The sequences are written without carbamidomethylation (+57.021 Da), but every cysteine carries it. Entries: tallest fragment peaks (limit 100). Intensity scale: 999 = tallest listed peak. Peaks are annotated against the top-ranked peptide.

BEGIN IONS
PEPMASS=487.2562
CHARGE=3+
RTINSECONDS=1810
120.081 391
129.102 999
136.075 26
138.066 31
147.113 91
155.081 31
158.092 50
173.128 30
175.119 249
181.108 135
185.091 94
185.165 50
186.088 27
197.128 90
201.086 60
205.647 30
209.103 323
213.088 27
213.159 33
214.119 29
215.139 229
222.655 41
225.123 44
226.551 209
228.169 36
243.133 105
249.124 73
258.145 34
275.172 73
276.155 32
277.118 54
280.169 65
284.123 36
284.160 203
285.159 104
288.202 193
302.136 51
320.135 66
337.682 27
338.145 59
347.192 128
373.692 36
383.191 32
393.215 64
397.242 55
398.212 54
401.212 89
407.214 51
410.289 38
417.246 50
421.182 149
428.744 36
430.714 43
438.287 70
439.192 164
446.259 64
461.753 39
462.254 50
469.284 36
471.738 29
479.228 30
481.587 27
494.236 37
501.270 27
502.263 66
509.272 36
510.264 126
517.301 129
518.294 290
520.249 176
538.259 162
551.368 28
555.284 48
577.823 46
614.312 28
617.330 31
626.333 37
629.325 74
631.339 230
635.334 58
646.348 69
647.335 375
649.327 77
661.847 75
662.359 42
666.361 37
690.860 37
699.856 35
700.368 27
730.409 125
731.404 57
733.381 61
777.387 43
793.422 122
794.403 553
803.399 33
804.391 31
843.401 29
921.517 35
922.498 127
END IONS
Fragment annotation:
120.081,Imm-F
158.092,y1-NH3
175.119,y1
181.108,a2
201.086,AE internal
209.103,b2
215.139,Q(+0.98)L-CO internal
228.169,VK internal
243.133,Q(+0.98)L internal
249.124,FE-CO internal
277.118,FE internal
284.123,AET-H2O internal
288.202,y2
302.136,AET internal
320.135,b3-H2O
338.145,b3
398.212,b7-H2O 2+
407.214,b7 2+
417.246,y3
421.182,b4-H2O
439.192,b4
461.753,y7 2+
471.738,b8 2+
501.270,y4-NH3
510.264,a5
518.294,y4
520.249,b5-H2O
538.259,b5
617.330,y10-H2O 2+
626.333,y10 2+
629.325,y5-H2O
647.335,y5
649.327,b6-NH3
661.847,y11 2+
666.361,b6
794.403,y6
922.498,y7
Proposed peptide: HAETVKFETQ(+0.98)LR 99%
Modifications: deamidation on Q10
Formula: C64H102N18O21
Explained intensity: 51%
Bond coverage: 11 of 11
Protein match: Uncharacterized protein (Ferpe_1343, H9UD27)
Protein positions: 381-392
Taxon: Fervidobacterium pennivorans
Measured neutral mass: 1458.747 Da
Order not shown by the fragments: none

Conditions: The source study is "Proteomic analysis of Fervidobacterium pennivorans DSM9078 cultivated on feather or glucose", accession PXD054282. Sample source (organism): Fervidobacterium pennivorans DSM 9078. Experimental condition: strain: DSM 9078; genome: CP003260. Cleaved with trypsin. Note that the instrument was Orbitrap Exploris 480.